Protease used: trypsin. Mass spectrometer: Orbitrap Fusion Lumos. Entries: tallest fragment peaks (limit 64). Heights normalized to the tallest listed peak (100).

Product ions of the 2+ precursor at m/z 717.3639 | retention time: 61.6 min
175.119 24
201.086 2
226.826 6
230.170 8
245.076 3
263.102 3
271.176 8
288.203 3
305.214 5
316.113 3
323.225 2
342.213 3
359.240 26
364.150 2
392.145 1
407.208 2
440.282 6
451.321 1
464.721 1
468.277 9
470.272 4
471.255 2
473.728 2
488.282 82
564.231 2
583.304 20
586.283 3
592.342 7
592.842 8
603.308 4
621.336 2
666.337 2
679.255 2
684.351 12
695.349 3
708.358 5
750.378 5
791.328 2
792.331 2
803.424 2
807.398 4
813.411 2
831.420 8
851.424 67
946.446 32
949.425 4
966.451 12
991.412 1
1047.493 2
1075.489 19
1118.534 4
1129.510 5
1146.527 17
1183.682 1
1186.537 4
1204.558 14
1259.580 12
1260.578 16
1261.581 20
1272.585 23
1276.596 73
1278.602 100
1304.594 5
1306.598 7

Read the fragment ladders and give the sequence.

A precursor at m/z 717.3639 with charge 2+ means a neutral mass of 1432.713 Da.

In the y series, reading runs from the C-terminus and begins at water plus a proton (19.018):
y1 175.119: +156.101 = R
y2 288.203: +113.084 = L/I
y3 359.240: +71.037 = A
y4 488.282: +129.042 = E
y5 603.308: +115.026 = D
y6 750.378: +147.070 = F
y7 851.424: +101.046 = T
y8 966.451: +115.027 = D
What is left from the last y ion to MH+: 467.27 = Y with the terminal +304.21

Starting from a proton (1.007), the b series reads from the N-terminus:
b1 468.277: +467.270 = Y with the terminal +304.21
b2 583.304: +115.027 = D
b3 684.351: +101.047 = T
b4 831.420: +147.069 = F
b5 946.446: +115.026 = D
b6 1075.489: +129.043 = E
b7 1146.527: +71.038 = A
From the end of the b ladder to the whole peptide (MH+, less water): 269.18 = a gap that may be L/I + R (this step gives no order)

Sequence matched: [+304.2071]-YDTFDEAIR (theoretical mass 1432.716 Da). The ladders do not distinguish L from I.

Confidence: 99%
Explained peaks:
| m/z | ion |
|---|---|
| 175.119 | y1 |
| 201.086 | internal EA |
| 245.076 | internal DE |
| 263.102 | internal FD |
| 271.176 | y2-17 |
| 288.203 | y2 |
| 305.214 | intact tag |
| 316.113 | internal DEA |
| 342.213 | y3-17 |
| 359.240 | y3 |
| 364.150 | internal DTF |
| 392.145 | internal FDE |
| 440.282 | a1 |
| 468.277 | b1 |
| 470.272 | y4-18 |
| 471.255 | y4-17 |
| 488.282 | y4 |
| 583.304 | b2 |
| 586.283 | y5-17 |
| 603.308 | y5 |
| 666.337 | b3-18 |
| 684.351 | b3 |
| 708.358 | parent-18(2+) |
| 750.378 | y6 |
| 803.424 | a4 |
| 813.411 | b4-18 |
| 831.420 | b4 |
| 851.424 | y7 |
| 946.446 | b5 |
| 949.425 | y8-17 |
| 966.451 | y8 |
| 1047.493 | a6 |
| 1075.489 | b6 |
| 1118.534 | a7 |
| 1146.527 | b7 |